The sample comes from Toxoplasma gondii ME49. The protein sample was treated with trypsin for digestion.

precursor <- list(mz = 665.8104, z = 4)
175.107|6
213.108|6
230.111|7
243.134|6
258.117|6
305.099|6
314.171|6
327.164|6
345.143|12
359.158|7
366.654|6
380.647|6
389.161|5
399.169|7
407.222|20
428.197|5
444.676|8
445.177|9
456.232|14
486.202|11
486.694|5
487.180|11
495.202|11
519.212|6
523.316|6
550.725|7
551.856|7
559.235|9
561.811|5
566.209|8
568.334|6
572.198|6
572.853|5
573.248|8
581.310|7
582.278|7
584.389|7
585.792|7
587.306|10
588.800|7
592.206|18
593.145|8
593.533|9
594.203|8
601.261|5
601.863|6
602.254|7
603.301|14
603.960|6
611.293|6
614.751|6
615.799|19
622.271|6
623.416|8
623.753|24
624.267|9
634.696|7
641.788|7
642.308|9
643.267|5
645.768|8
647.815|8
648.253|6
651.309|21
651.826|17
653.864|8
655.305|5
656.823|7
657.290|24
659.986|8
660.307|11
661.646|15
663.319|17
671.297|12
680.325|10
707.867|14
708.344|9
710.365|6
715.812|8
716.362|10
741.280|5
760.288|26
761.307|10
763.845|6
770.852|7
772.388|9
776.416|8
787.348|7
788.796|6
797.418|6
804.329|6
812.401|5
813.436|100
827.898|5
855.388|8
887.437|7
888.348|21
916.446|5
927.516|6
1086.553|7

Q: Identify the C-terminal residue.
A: That is arginine (R).

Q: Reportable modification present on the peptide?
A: Yes, as follows: carbamidomethylation on C1, carbamidomethylation on C2 and carbamidomethylation on C15.

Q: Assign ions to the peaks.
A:
- 243.134: internal EL
- 314.171: internal ELA
- 359.158: internal TQE
- 380.647: b6^2+
- 407.222: y7^2+
- 444.676: b7^2+
- 445.177: b7^2+ M+1
- 456.232: y4
- 495.202: b8^2+
- 559.235: b9^2+
- 585.792: y21^4+
- 603.301: y5
- 614.751: b10-18^2+
- 623.753: b10^2+
- 655.305: internal PAQTQE
- 707.867: y13^2+
- 715.812: b12^2+
- 760.288: b6
- 772.388: y14^2+
- 813.436: y7
- 827.898: y15-17^2+
- 888.348: b7
- 1086.553: y9

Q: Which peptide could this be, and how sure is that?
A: C[Carbamidomethyl]C[Carbamidomethyl]RDPAQTQELAGSC[Carbamidomethyl]LPLFGHSR
Estimated probability: 99%